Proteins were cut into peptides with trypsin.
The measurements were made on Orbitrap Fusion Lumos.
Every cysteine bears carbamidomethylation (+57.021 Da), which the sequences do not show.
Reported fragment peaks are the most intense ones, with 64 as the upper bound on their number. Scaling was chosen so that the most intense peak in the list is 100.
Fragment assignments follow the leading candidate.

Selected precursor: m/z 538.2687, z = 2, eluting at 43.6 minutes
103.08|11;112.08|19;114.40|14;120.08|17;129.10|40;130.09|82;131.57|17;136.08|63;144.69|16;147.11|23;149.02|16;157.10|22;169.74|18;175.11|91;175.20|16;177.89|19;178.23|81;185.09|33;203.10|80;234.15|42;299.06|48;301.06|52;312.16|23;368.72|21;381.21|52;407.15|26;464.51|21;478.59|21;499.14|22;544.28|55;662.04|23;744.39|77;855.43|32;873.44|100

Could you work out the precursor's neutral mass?
Computed: 1074.523 Da. Method: (m/z − 1.00728) × 2.

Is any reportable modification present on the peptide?
Negative.

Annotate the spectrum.
147.11 → y1
234.15 → y2
381.21 → y3
544.28 → y4
744.39 → y6
873.44 → y7
203.10 → b2
129.10 → y1-H2O
130.09 → y1-NH3
855.43 → y7-H2O
185.09 → b2-H2O
175.11 → a2
120.08 → imm. F
136.08 → imm. Y

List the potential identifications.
{"TTESIYFSK": 0.99}

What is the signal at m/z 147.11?
m/z 147.11 represents y1, namely the last residue (K), charge 1+.